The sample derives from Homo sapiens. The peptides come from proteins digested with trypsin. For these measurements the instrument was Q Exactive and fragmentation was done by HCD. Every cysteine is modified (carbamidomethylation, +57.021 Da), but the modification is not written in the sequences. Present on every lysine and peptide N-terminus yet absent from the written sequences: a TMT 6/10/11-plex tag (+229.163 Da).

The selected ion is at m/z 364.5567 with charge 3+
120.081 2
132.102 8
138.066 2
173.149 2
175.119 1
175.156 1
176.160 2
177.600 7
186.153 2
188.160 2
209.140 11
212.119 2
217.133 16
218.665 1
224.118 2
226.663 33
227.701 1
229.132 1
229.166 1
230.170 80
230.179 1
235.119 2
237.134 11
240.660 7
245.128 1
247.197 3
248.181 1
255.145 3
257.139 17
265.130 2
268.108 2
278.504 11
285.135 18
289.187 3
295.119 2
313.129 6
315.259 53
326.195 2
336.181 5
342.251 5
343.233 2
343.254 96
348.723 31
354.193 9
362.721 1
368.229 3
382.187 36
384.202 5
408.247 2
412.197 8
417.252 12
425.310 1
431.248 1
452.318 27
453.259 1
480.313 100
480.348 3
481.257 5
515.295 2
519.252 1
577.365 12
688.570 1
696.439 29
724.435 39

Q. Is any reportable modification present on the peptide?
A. No.

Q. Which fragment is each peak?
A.
  120.081 immonium F
  132.102 y1
  209.140 internal HV-CO
  217.133 internal PF-CO
  230.170 cleaved tag
  235.119 internal HP
  237.134 internal HV
  240.660 b2²⁺
  245.128 internal PF
  257.139 internal FH-CO
  285.135 internal FH
  289.187 b3²⁺
  315.259 a1
  343.254 b1
  362.721 b4²⁺
  368.229 y3
  382.187 internal HPF
  384.202 internal FHV
  431.248 b5²⁺
  452.318 a2
  480.313 b2
  481.257 internal PFHV
  515.295 y4
  577.365 b3
  696.439 a4
  724.435 b4

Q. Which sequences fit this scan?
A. LHPFHVI
Reliability: probable
Not ruled out: none close